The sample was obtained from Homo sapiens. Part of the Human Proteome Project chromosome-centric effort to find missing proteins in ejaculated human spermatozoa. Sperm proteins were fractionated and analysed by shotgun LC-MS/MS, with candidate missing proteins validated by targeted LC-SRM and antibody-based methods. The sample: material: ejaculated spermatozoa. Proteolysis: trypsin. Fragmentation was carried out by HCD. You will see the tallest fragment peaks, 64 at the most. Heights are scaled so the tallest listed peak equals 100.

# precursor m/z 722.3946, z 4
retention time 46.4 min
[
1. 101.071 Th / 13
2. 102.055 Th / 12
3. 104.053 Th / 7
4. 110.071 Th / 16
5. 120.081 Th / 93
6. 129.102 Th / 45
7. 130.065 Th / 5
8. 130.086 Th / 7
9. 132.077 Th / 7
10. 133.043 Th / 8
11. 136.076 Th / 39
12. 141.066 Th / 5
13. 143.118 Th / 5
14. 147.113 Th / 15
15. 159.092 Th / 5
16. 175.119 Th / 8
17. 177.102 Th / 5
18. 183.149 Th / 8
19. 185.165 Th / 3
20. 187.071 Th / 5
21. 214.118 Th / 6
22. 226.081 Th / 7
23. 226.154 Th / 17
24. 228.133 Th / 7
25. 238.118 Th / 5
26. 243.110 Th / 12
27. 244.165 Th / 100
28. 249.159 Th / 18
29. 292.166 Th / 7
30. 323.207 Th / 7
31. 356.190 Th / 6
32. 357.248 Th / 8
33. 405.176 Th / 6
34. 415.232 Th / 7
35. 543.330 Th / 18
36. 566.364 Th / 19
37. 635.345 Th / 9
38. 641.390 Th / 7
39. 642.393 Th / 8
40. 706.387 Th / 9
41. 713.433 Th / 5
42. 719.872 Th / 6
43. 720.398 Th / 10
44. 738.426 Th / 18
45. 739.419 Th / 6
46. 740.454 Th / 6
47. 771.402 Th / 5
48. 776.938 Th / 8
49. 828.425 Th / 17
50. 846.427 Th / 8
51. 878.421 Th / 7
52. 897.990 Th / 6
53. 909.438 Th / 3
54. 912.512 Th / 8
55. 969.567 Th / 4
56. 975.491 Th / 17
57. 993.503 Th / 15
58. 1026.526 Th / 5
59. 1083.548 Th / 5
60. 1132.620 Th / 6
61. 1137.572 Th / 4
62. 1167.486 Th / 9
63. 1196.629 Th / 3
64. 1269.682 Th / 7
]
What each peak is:
244.165  y2
120.081  immonium F
129.102  y1-H2O
136.076  immonium Y
828.425  b8-H2O
226.154  y2-H2O
975.491  b9-H2O
110.071  immonium H
993.503  b9
147.113  y1
101.071  immonium Q
102.055  a1
720.398  y13++
635.345  y11++
846.427  b8
776.938  y14++
357.248  y3
641.390  y6
228.133  int QV
130.086  y1-NH3
415.232  int PIGF
1269.682  y11
292.166  int YK
1132.620  y10
897.990  y16++
356.190  int NQL
740.454  y7
214.118  int VN
187.071  b2
771.402  b7-H2O
969.567  y9
Candidates:
  EGTYKPIGFVNQLAVHYTQVGNLIPK 0.99
Matched intensity: 67%
Cleavages seen: 14 of 25
Source protein: Dynein axonemal intermediate chain 1 (DNAI1, Q9UI46)
Position in protein: 88-113
Taxon: Homo sapiens
Residues the ladder does not order: E1-G2, T3-G8, N11-Q12, A14-V15, T18-Q19, G21-L23